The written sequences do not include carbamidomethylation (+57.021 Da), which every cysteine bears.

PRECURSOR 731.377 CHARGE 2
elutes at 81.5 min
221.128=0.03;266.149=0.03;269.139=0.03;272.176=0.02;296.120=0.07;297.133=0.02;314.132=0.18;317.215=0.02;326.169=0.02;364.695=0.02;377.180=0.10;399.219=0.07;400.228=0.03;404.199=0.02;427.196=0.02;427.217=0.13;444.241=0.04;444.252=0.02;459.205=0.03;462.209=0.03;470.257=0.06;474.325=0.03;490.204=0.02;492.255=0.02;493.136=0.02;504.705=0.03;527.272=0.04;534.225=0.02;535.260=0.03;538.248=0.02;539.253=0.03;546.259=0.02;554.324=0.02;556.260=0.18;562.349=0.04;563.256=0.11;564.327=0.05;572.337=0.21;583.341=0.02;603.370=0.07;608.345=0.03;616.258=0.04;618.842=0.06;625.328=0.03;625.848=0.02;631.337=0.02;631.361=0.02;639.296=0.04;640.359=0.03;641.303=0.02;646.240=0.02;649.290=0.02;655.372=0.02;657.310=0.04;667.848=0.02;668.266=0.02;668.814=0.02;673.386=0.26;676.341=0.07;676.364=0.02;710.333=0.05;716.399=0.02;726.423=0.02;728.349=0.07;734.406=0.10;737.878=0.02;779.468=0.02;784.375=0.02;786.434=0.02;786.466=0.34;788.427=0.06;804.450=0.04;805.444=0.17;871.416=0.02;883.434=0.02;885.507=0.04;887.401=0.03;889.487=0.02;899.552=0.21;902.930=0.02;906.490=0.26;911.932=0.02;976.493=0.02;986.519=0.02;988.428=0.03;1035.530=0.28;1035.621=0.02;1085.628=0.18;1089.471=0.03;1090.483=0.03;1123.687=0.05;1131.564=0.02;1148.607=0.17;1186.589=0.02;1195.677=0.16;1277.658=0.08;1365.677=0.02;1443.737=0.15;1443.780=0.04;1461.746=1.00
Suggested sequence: PSELETAMETLIK, 99%
Mods: none
Calculated mass: 1460.7432 Da
Explained intensity: 48%
From protein: Protein S100 (LOC113116482, A0A6P6R5X9)
Observed mass: 1460.739 Da
Order taken from the database: P1-S2, L11-K13
Fragment annotation:
mz,ion
1461.746,parent
1035.530,y9
906.490,y8
556.260,b5
314.132,b3
805.444,y7
1148.607,y10
427.217,b4
734.406,y6
1277.658,y11
603.370,y5
296.120,b3-H2O
728.349,b7
399.219,a4
788.427,y7-NH3
710.333,b7-H2O
639.296,b6-H2O
657.310,b6
474.325,y4
459.205,SELE internal
988.428,b9
1090.483,b10 13C
1089.471,b10
538.248,b5-H2O
716.399,y6-H2O

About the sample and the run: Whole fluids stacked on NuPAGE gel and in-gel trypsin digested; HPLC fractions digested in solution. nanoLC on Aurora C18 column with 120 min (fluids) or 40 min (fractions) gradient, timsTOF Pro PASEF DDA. Digestion of the proteins employed trypsin. Acquisition instrument: timsTOF Pro.